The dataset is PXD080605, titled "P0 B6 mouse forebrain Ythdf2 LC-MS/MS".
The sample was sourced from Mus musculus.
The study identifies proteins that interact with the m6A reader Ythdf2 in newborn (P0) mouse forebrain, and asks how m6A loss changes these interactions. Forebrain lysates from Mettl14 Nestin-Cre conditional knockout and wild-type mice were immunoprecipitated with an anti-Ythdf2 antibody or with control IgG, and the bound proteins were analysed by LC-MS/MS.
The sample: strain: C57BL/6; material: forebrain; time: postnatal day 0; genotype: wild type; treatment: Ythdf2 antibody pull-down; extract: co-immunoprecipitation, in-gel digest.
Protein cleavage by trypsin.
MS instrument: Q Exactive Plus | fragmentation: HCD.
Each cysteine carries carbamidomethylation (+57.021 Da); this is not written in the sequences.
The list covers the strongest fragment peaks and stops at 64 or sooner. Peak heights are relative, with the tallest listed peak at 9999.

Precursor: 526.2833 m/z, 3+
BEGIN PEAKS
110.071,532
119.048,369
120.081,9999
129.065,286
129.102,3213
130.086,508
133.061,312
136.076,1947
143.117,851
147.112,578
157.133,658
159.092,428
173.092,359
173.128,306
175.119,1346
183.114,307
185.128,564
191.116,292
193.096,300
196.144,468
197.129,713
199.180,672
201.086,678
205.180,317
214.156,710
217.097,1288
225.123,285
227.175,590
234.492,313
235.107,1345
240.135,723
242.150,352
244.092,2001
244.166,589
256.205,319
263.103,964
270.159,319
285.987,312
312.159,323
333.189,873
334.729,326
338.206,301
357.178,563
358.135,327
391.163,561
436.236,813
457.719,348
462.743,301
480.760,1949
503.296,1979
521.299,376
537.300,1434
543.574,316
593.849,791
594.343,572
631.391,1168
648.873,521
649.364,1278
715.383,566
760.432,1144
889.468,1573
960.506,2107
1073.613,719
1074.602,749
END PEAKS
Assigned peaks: y1 +R (175.119), y3 +SA (333.189), y5 +GI (503.296), y6 +K (631.391), y7 +E (760.432), y8 +E (889.468), y9 +A (960.506), y9++ (480.760), y10 +L (1073.613), y10++ (537.300), y11++ +L (593.849), y13++ +DQ (715.383), b2 +FD (263.103), b3 +Q (391.163), y8-H2O++ (436.236), y12-H2O++ (648.873), y12-NH3++ (649.364), a2 (235.107), internal LA-CO (157.133), internal AE-CO (173.092), internal LA (185.128), internal LL-CO (199.180), internal AE (201.086), internal QL-CO (214.156), internal LL (227.175), internal QL (242.150), internal DQ (244.092), internal DQL (357.178), imm(F) (120.081)
Suggested sequence: FDQLLAEEKGISAR
Reliability: almost certain, 99%
Mods: none
Precursor error: +1.5 ppm
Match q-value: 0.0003
Protein match: Myosin-10 (Myh10, Q61879)
Location: 1453-1466
Taxon: Mus musculus
Stretches of unproven order: G10-I11, S12-A13